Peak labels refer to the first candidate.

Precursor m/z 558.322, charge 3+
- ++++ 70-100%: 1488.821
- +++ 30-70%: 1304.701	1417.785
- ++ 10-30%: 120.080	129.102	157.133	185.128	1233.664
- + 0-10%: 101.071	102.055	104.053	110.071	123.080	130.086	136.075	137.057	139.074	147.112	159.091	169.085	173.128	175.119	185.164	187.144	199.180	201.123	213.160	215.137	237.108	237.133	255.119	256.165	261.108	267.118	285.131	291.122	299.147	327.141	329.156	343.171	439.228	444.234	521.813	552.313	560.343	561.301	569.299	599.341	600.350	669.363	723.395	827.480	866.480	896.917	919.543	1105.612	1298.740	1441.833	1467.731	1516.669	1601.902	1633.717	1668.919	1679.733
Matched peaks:
101.07 Imm-Q
136.08 Imm-Y
157.13 a2
175.12 y1
185.13 b2
256.17 b3
343.17 int ADR
552.31 prec-H2O³⁺
919.54 y7
1105.61 y9
1233.66 y10
1304.70 y11
1417.79 y12
1488.82 y13
1601.90 y14
Candidate sequences: {"ALALAQADRLIAQYR": 0.99}
PTMs: none | Chemical formula: C74H125N23O21 | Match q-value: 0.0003 | Protein match: Protein CIP2A (Cip2a, Q8BWY9) | Location: 650-664 | Order not fixed by the main ion series: A7-D8, R9-Y14

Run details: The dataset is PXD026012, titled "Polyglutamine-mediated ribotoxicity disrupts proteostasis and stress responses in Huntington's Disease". Species in the dataset: Homo sapiens and Mus musculus. Conditions of this sample: method: HCD, Orbitrap MS/MS peak list (MaxQuant). Proteins were cut into peptides with trypsin. Fragment m/z values are singly charged equivalents where a charge could be assigned, and as recorded otherwise.